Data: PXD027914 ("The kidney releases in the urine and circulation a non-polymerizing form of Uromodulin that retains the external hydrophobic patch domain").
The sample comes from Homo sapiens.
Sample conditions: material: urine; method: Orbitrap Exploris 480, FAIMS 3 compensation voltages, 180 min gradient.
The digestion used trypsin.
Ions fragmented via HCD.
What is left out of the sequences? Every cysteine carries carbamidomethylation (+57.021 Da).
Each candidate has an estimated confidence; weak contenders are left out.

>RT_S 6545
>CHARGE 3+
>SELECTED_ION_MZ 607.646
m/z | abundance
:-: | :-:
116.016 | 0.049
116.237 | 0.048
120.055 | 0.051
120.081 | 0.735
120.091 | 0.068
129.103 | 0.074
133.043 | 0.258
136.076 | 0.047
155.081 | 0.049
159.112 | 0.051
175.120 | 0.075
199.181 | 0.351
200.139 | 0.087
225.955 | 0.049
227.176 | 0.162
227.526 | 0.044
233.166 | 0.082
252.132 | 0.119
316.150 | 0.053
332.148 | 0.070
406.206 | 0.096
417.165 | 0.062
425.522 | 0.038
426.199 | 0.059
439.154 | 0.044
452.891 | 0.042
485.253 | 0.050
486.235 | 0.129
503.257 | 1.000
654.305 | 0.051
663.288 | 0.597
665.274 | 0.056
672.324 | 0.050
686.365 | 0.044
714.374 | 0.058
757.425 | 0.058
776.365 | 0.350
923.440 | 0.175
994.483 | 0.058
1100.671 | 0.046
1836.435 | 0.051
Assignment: IILDSVDAAFICPGSSR
Probability correct: 0.99
Elemental formula: C79H129N21O26S
Calculated mass: 1819.9138 Da
Explained intensity: 78%
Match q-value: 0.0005
Protein match: Hemopexin (HPX, P02790)
Position in protein: 355-371
Species: Homo sapiens
Precursor neutral mass: 1819.916 Da
Residues whose order the peaks leave open: L3-A8, G14-S16
Peaks accounted for:
  120.081 imm(F)
  133.043 imm(C(cam))
  155.081 internal-PG
  175.120 y1
  199.181 a2
  227.176 b2
  252.132 y5(2+)
  316.150 internal-LDS
  332.148 y6(2+)
  406.206 y4
  417.165 internal-DSVD
  485.253 y5-H2O
  486.235 y5-NH3
  503.257 y5
  663.288 y6
  776.365 y7
  923.440 y8
  994.483 y9